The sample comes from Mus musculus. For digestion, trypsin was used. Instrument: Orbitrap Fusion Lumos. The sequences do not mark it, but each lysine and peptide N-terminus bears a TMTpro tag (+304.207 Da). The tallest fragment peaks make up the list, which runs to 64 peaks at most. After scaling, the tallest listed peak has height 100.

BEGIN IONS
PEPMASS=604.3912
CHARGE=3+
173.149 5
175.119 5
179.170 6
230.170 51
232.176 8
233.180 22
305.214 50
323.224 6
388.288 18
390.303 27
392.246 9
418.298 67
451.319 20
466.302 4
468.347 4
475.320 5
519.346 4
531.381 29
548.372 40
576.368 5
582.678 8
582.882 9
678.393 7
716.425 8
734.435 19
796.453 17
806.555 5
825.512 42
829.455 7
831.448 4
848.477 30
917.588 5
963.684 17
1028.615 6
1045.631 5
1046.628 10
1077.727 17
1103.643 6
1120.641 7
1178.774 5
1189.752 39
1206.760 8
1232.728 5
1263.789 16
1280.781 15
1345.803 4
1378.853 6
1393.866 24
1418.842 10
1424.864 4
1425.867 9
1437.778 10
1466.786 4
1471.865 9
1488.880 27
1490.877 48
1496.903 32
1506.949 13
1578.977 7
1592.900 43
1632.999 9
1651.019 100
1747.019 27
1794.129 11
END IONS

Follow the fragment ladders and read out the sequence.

The neutral mass is 1810.152 Da for the 3+ precursor at m/z 604.3912.

y ladder, starting at 19.018 for water plus a proton, read from the C-terminus:
y1 451.319: +432.301 = K(+304.21)
y2 548.372: +97.053 = P
y? 734.435: +186.063 = a gap that fits W, or A + D, or E + G (order open)
y? 848.477: +114.042 = N
y? 1280.781: +432.304 = K(+304.21)
y? 1393.866: +113.085 = L/I
Intact peptide (MH+) less the final y ion: 417.29 = L/I with the terminal +304.21

Here is the b series, read from the N-terminus and starting from a proton (1.007):
b1 418.298: +417.291 = L/I with the terminal +304.21
b2 531.381: +113.083 = L/I
b3 963.684: +432.303 = K(+304.21)
b4 1077.727: +114.043 = N
b5 1206.760: +129.033 = E
b6 1263.789: +57.029 = G
MH+ minus water minus the last b ion: 529.36 = a gap that fits K(+304.21) + P (order open)

Matched to ILKNEGPK, 1810.150 Da calc. Telling L from I takes more than these masses.

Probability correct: 99%
Ion assignments:
cleaved tag 305.21
a1 390.30
b1 418.30
y1 451.32
b2 531.38
y2 548.37
y4-18 716.43
y4 734.44
y5-17 831.45
y5 848.48
b3 963.68
b4 1077.73
a5 1178.77
b5-17 1189.75
b5 1206.76
b6 1263.79
y6 1280.78
y7 1393.87